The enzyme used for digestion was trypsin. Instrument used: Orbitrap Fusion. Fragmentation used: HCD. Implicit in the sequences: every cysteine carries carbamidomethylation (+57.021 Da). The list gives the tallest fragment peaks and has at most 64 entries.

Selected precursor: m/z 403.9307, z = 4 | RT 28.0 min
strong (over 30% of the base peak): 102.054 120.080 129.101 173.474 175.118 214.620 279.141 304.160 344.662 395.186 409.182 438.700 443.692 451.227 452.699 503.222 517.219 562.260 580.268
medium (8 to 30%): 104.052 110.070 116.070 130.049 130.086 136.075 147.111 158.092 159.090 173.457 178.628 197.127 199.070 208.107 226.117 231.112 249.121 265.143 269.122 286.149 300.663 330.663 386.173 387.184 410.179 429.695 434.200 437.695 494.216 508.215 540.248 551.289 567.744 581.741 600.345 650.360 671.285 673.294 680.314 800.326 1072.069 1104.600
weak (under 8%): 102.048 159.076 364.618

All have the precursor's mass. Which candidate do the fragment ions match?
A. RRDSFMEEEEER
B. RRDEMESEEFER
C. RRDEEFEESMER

Select B (RRDEMESEEFER).

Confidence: almost certain
Explained peaks: 175.118 y1 +R, 304.160 y2 +E, 451.227 y3 +F, 226.117 y3 2+, 580.268 y4 +E, 214.620 b3 2+ +RRD, 279.141 b4 2+ +E, 344.662 b5 2+ +M, 409.182 b6 2+ +E, 452.699 b7 2+ +S, 517.219 b8 2+ +E, 581.741 b9 2+ +E, 158.092 y1-NH3, 286.149 y2-H2O, 434.200 y3-NH3, 562.260 y4-H2O, 540.248 b4-NH3, 671.285 b5-NH3, 800.326 b6-NH3, 443.692 b7-H2O 2+, 508.215 b8-H2O 2+, 102.054 imm(E), 104.052 imm(M), 120.080 imm(F)